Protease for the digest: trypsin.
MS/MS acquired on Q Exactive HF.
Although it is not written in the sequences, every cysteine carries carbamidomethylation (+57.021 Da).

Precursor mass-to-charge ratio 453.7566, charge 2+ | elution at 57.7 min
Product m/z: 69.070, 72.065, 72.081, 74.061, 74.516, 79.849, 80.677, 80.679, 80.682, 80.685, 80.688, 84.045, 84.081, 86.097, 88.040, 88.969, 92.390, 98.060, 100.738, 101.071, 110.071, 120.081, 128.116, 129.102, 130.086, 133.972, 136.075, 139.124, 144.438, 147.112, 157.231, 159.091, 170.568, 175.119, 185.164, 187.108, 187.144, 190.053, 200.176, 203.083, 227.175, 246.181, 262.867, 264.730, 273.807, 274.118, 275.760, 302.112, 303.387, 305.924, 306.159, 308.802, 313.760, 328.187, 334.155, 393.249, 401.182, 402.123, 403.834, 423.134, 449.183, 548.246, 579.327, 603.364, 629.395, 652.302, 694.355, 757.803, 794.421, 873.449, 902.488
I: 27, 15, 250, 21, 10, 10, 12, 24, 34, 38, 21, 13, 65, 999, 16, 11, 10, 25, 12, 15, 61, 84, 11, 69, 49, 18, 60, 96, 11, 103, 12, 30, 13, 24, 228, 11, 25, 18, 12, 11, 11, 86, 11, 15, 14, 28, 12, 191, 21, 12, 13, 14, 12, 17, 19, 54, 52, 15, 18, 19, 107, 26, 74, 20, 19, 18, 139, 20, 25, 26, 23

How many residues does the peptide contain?
7 residues long.

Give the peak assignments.
147.112 is y1 +K | 246.181 is y2 +V | 393.249 is y3 +F | 579.327 is y4 +W | 694.355 is y5 +D | 328.187 is b3 +IVD | 129.102 is y1-18 | 130.086 is y1-17 | 185.164 is a2 | 274.118 is internal DW-28 | 302.112 is internal DW | 306.159 is internal WF-28 | 334.155 is internal WF | 401.182 is internal VDW | 449.183 is internal DWF | 548.246 is internal VDWF | 72.081 is imm. V | 84.081 is imm. K-17 | 86.097 is imm. L/I | 88.040 is imm. D | 120.081 is imm. F | 159.091 is imm. W

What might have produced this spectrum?
  IVDWFVK (confidence 0.99)

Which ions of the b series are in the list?
b3.